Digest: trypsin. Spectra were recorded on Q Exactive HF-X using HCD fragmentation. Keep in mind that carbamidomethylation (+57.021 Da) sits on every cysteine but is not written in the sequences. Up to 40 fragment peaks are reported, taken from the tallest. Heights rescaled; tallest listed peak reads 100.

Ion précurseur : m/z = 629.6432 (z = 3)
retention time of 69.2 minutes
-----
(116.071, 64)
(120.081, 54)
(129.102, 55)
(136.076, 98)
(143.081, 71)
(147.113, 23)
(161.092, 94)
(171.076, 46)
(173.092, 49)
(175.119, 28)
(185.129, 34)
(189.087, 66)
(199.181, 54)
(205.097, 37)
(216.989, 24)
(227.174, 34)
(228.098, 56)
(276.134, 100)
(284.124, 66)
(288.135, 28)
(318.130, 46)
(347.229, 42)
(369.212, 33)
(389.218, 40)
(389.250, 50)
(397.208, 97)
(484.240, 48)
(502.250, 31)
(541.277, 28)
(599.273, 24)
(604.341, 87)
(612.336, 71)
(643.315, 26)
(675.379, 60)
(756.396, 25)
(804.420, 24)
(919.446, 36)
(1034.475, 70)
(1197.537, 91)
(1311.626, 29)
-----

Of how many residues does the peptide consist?
16 residues.

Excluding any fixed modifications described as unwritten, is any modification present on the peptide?
Modified: yes (a diglycine remnant of ubiquitin on K15).

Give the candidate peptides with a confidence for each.
- STGFALIYDDEASQK[+114.0429]K, probability 99%

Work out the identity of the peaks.
120.08 → immonium F
129.10 → y1-H2O
136.08 → immonium Y
147.11 → y1
161.09 → a2
171.08 → b2-H2O
185.13 → int AL
189.09 → b2
199.18 → int LI-CO
205.10 → int GF
227.17 → int LI
228.10 → b3-H2O
276.13 → int GFA
389.22 → int GFAL
389.25 → y2
599.27 → y9^2+
604.34 → y4
675.38 → y5
804.42 → y6
919.45 → y7
1034.48 → y8
1197.54 → y9

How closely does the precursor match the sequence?
The theoretical m/z is 629.6425, which gives an error of +1.1 ppm.